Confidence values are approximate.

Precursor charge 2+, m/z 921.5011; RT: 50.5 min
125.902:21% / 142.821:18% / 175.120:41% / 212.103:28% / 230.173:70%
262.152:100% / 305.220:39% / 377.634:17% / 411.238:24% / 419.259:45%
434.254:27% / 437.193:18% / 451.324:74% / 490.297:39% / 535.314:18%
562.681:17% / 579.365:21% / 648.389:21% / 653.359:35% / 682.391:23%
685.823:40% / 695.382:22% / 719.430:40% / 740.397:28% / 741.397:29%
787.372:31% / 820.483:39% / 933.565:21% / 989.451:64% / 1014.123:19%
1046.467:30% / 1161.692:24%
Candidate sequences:
1) (tmtpro)-NAYSIFFDEK(tmtpro)	99%
Calculated monoisotopic mass: 1840.9856 Da
Bonds covered: 6 of 9
From protein: Synaptotagmin-12 (Syt12, Q920N7)
Location: 211-220
Protein's organism: Mus musculus
Measured neutral mass: 1840.988 Da
Ion assignments: 451.324 y1; 419.259 b1; 490.297 b2; 653.359 b3; 740.397 b4; 695.382 y3

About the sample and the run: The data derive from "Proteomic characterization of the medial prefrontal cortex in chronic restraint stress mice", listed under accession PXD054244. Biological source: Mus musculus. Sample details: material: medial prefrontal cortex. The peptides come from proteins digested with trypsin. These spectra were measured on Orbitrap Fusion Lumos.